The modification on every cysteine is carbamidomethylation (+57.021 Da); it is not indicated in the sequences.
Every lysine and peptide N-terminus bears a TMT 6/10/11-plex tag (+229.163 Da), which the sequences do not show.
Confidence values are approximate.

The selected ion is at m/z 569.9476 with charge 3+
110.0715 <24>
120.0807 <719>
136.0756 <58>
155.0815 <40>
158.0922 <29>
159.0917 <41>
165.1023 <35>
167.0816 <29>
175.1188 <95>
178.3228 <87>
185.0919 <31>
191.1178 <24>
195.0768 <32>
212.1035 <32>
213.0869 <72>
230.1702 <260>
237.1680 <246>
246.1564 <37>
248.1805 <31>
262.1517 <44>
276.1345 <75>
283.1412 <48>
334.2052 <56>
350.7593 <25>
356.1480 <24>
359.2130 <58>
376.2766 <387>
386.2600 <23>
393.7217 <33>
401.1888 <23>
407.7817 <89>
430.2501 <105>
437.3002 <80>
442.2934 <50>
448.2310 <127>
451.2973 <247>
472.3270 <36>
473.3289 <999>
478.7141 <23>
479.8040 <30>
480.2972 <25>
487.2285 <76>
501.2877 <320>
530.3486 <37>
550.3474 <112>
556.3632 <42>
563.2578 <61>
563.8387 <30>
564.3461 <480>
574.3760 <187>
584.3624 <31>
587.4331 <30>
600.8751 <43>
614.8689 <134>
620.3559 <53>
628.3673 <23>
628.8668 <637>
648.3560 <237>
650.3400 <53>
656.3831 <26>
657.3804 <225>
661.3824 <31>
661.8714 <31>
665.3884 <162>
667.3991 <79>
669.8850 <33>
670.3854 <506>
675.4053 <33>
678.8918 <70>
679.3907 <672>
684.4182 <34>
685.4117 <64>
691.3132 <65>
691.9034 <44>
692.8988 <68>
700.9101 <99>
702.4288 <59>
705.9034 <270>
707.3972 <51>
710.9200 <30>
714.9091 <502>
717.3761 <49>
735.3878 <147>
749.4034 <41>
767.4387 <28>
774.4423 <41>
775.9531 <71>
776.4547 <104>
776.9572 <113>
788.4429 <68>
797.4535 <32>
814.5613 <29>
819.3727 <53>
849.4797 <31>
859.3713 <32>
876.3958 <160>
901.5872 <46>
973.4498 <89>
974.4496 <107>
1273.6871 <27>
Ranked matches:
1. EAAFSPGQQDWSR | very strong, 99%
Mass error: -0.3 ppm
Intensity explained: 26%
From protein: 182 kDa tankyrase-1-binding protein (TNKS1BP1, Q9C0C2)
Residues: 1099-1111
Taxon: Homo sapiens
Neutral mass: 1706.821 Da
Order not fixed by the main ion series: none
Marked peaks: 120.08 = Imm-F, 158.09 = y1-NH3, 159.09 = Imm-W, 175.12 = y1, 230.17 = cleaved tag, 262.15 = y2, 283.14 = internal-PGQ, 359.21 = b1, 401.19 = y6-H2O(2+), 430.25 = b2, 448.23 = y3, 478.71 = y8-NH3(2+), 487.23 = y8(2+), 501.29 = b3, 563.26 = y4, 648.36 = b4, 691.31 = y5, 707.40 = a5, 717.38 = b5-H2O, 735.39 = b5, 819.37 = y6, 859.37 = y7-NH3, 876.40 = y7, 973.45 = y8, 974.45 = y8 13C

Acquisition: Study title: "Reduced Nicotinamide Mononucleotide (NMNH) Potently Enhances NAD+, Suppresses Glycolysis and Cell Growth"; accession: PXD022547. The sample is from Homo sapiens. Digestion was done with trypsin. Which instrument and fragmentation? Orbitrap Fusion Lumos and HCD.